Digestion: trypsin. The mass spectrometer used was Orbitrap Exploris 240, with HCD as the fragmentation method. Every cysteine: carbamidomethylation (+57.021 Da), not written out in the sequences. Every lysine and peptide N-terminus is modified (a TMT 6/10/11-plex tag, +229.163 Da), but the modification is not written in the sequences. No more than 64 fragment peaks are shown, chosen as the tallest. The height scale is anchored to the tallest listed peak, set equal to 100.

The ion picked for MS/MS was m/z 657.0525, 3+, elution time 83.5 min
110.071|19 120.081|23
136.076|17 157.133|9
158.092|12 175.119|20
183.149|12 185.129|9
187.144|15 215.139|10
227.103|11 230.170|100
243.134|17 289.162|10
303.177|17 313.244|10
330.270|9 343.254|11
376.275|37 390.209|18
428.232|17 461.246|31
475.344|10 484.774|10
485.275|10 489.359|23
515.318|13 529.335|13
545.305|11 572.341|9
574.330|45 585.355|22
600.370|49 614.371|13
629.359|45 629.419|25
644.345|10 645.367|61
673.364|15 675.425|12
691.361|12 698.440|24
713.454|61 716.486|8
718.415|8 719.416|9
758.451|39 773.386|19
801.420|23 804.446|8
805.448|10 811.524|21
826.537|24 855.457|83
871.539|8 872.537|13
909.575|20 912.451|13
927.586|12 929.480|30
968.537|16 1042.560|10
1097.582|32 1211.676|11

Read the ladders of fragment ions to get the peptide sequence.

The precursor ion at m/z 657.0525 carries charge 3+, so its neutral mass is 1968.136 Da.

y series, C-terminal residue first, counted from water plus a proton (19.018):
y1 175.119: +156.101 = R
y2 303.177: +128.058 = Q
y4 545.305: +242.128 = a gap that could be E + L/I
y5 673.364: +128.059 = Q
y6 801.420: +128.056 = Q
y7 929.480: +128.060 = Q
y8 1042.560: +113.080 = L/I
What remains between the final y ion and the whole peptide (MH+)? 926.58 = an unresolved gap

b series, N-terminal residue first, counted from a proton (1.007):
b1 343.254: +342.247 = L/I with the terminal +229.16
b2 529.335: +186.081 = W
b3 600.370: +71.035 = A
b4 713.454: +113.084 = L/I
b5 826.537: +113.083 = L/I
b6 927.586: +101.049 = T

Partial sequence: LWALLTLQQQ{242.128}QR. Any L could be I.

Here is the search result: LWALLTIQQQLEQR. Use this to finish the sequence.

LE weighs 242.127, for the gap of 242.128.
Whole peptide: calculated 1968.136 Da, measured 1968.136.

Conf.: confident
Fragment annotation: y(1) = 175.119; y(2) = 303.177; y(4) = 545.305; y(5) = 673.364; y(6) = 801.420; y(7) = 929.480; y(8) = 1042.560; b(1) = 343.254; b(2) = 529.335; b(3) = 600.370; b(4) = 713.454; b(5) = 826.537; b(6) = 927.586; y(1)-NH3 = 158.092; y(7)-NH3 = 912.451; b(6)-H2O = 909.575; whole tag = 230.170
Likely interfering peptide: WVGGPEIELIAIATGGR, 3+, precursor 656.71. Ions: y(3) = 289.162; y(4) = 390.209; y(5) = 461.246; b(2) = 515.318; b(3) = 572.341; y(6) = 574.330; b(4) = 629.359; y(7) = 645.367; y(8) = 758.451; b(6) = 855.457; y(9) = 871.539; b(7) = 968.537; b(8) = 1097.582